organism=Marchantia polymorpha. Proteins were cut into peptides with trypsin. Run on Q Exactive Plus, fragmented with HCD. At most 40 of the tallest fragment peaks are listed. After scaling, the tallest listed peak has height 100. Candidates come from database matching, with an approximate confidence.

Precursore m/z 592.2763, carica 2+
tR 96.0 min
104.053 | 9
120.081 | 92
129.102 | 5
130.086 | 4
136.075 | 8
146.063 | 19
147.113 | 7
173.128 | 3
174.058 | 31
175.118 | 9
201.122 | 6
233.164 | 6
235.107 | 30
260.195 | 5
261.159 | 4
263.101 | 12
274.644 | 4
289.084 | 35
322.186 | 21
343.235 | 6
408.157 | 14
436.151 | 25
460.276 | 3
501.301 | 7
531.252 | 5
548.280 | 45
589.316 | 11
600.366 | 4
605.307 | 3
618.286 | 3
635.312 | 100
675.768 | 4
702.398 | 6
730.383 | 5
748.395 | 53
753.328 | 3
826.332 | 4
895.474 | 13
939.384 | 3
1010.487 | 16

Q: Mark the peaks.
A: 175.118 is y1; 322.186 is y2; 548.280 is y4; 274.644 is y4++; 635.312 is y5; 748.395 is y6; 1010.487 is y8; 174.058 is b1; 289.084 is b2; 436.151 is b3; 531.252 is y4-NH3; 618.286 is y5-NH3; 730.383 is y6-H2O; 146.063 is a1; 408.157 is a3; 173.128 is LS-CO internal; 201.122 is LS internal; 233.164 is FL-CO internal; 235.107 is DF-CO internal; 261.159 is FL internal; 263.101 is DF internal; 104.053 is imm. M; 120.081 is imm. F

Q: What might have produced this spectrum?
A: (ac)-MDFLSPEFR [0.99]